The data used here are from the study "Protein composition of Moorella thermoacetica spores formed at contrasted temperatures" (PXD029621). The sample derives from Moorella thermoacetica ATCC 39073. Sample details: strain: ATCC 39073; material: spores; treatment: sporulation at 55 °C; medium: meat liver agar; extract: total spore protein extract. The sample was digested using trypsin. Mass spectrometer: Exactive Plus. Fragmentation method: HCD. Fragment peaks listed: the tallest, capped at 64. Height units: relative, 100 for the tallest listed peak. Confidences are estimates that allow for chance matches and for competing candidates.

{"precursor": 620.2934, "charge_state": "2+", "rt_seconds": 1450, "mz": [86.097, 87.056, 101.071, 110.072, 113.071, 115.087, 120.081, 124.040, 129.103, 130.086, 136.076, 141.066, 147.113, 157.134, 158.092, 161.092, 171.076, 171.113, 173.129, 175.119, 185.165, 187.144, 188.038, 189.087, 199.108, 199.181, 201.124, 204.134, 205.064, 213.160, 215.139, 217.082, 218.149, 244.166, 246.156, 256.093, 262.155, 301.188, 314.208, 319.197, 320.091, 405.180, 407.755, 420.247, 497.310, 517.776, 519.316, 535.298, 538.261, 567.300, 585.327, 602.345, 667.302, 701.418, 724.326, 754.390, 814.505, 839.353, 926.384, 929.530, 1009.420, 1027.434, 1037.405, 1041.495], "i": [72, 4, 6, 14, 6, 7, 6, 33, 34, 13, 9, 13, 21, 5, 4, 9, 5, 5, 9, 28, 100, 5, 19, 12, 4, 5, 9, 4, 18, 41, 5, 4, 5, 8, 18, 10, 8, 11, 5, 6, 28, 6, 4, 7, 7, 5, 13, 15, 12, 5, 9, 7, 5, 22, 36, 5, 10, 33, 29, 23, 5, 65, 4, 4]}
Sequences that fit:
1) VITSN(+0.98)GEYEAR (99%)
Mods: deamidation on N5 | Chemical formula: C52H82N14O21 | Calculated monoisotopic mass: 1238.5779 Da | Backbone bonds with an ion: 8 of 10 | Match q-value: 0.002
Peaks accounted for:
* 86.097 = L/I immonium
* 136.076 = Y immonium
* 158.092 = y1-NH3
* 161.092 = TS-CO internal
* 171.076 = TS-H2O internal
* 175.119 = y1
* 185.165 = a2
* 187.144 = IT-CO internal
* 189.087 = TS internal
* 213.160 = b2
* 215.139 = IT internal
* 246.156 = y2
* 314.208 = b3
* 538.261 = y4
* 667.302 = y5
* 724.326 = y6
* 839.353 = y7
* 926.384 = y8
* 1009.420 = y9-H2O
* 1027.434 = y9